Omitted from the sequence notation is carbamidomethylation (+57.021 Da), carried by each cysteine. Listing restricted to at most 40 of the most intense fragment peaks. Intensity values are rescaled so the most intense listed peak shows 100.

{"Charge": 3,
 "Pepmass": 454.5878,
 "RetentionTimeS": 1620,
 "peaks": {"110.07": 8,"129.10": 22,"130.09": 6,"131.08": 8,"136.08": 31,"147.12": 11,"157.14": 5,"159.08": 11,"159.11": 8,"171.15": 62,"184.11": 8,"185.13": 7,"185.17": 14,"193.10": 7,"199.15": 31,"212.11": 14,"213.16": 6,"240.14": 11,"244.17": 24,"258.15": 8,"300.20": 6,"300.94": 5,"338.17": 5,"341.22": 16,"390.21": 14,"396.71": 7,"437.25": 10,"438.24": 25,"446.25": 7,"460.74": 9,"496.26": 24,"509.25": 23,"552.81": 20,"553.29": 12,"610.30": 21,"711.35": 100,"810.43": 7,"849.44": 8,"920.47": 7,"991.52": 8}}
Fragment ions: y9++ at 496.26 | y1-H2O at 129.10 | y10++ at 552.81 | b2 at 159.08 | b3-H2O at 240.14 | y1 at 147.12 | y8++ at 460.74 | y9 at 991.52 | b3 at 258.15 | y7 at 849.44 | a2 at 131.08 | y1-NH3 at 130.09
ID: ASVLAANTTKEEK (confidence 0.99)
Theoretical neutral mass: 1360.7198 Da
Explained intensity: 23%
Backbone bonds with an ion: 6 of 12
Protein: 3D-(3,5/4)-trihydroxycyclohexane-1,2-dione acylhydrolase (Decyclizing) (iolD, A0A1D2LCV4)
Location: 616-628
Organism: Brochothrix thermosphacta
Measured neutral mass: 1360.742 Da
Residues whose order the peaks leave open: A1-S2, N7-E12
Further peaks fit a co-eluting peptide: VVTTGYGGR/2 at m/z 455.25, with b2 at 199.15 | b3 at 300.20 | y5 at 509.25 | y6 at 610.30 | y7 at 711.35 | y8 at 810.43

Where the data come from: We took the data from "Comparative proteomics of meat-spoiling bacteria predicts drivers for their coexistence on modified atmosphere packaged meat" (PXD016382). The sample: material: bacterial cells; medium: meat simulation medium; time: exponential growth phase. Peptides were generated by digestion with trypsin. Run on Q Exactive HF-X, fragmented with HCD.